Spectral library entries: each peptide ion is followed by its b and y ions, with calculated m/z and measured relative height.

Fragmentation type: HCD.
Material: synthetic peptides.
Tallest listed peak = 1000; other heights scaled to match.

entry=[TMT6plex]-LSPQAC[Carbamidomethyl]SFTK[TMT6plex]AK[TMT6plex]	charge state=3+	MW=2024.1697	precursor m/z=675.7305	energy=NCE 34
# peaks
343.254,710 "b1"
376.276,380 "y1"
402.789,90 "y3^2"
430.286,910 "b2"
447.313,320 "y2"
453.313,170 "y4^2"
526.847,130 "y5^2"
570.363,110 "y6^2"
650.378,200 "y7^2"
655.398,270 "b4"
685.897,220 "y8^2"
726.435,130 "b5"
749.926,100 "y9^2"
789.939,170 "b10^2"
798.453,1000 "y10^2"
804.571,130 "y3"
825.458,90 "b11^2"
841.969,640 "y11^2"
886.465,70 "b6"
905.618,140 "y4"
973.497,30 "b7"
1052.687,50 "y5"
1120.566,50 "b8"
1139.719,50 "y6"
1221.614,30 "b9"
1299.750,40 "y7"
1370.787,60 "y8"

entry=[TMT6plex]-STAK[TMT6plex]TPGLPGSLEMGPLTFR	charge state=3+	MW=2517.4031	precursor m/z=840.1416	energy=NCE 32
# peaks
175.119,91 "y1"
423.776,91 "b4^2"
474.300,273 "b5^2"
551.337,364 "b7^2"
607.879,1000 "b8^2"
652.837,182 "y12^2"
690.393,91 "y6"
821.434,182 "y7"
849.496,273 "b13^2"
943.526,91 "b15^2"
1304.667,364 "y12"

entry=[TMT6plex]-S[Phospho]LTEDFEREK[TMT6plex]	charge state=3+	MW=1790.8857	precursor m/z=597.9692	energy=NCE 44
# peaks
331.213,340 "y3^2"
376.276,830 "y1"
395.735,60 "y4^2"
397.169,170 "b1"
469.269,1000 "y5^2"
505.318,740 "y2"
526.782,170 "y6^2"
641.827,150 "y8^2"
698.370,60 "y9^2"
855.370,60 "b5"
1052.557,50 "y6"